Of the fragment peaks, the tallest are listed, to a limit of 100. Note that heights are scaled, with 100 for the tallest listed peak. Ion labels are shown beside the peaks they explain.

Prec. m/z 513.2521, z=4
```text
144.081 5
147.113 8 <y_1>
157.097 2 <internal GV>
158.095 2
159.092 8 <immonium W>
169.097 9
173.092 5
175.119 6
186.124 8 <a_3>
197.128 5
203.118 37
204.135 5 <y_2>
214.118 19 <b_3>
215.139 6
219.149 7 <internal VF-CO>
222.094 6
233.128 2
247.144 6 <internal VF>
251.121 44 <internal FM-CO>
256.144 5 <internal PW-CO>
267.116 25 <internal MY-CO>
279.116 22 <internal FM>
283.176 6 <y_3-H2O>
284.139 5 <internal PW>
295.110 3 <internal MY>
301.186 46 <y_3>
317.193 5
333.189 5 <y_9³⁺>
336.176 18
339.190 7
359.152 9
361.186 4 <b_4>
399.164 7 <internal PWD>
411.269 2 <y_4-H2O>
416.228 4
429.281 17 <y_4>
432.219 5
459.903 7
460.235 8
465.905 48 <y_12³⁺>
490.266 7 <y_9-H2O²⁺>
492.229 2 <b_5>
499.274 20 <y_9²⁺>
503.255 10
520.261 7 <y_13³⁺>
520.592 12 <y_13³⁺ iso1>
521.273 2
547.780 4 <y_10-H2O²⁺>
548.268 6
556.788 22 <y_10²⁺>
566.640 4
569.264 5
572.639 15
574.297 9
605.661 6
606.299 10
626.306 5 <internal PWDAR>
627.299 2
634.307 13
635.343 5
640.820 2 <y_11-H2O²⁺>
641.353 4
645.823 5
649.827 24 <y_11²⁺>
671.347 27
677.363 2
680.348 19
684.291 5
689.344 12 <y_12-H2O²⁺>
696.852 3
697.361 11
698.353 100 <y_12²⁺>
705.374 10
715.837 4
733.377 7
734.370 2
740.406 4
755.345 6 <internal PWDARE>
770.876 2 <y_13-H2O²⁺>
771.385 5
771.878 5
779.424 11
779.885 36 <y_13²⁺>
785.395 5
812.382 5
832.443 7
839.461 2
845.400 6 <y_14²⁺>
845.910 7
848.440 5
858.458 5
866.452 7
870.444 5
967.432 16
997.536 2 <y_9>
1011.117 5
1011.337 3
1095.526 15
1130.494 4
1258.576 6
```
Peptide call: GGVFMYPWDAREPDKPGK (prob. 99%)
Molecular formula: C94H136N24O26S; Calculated monoisotopic mass: 2048.9778 Da; Error: +0.7 ppm; Cleavages seen: 11 of 17; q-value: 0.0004; Precursor neutral mass: 2048.979 Da

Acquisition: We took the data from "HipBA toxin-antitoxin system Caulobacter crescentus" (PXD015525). The biological source of the sample is Caulobacter vibrioides NA1000. Sample conditions: strain: NA1000; material: cells; genotype: wild type; time: exponential phase; medium: PYE; extract: SCX fraction, IMAC phosphopeptide enrichment. Digestion protease: trypsin. Tandem mass spectra were obtained on Q Exactive by means of HCD fragmentation.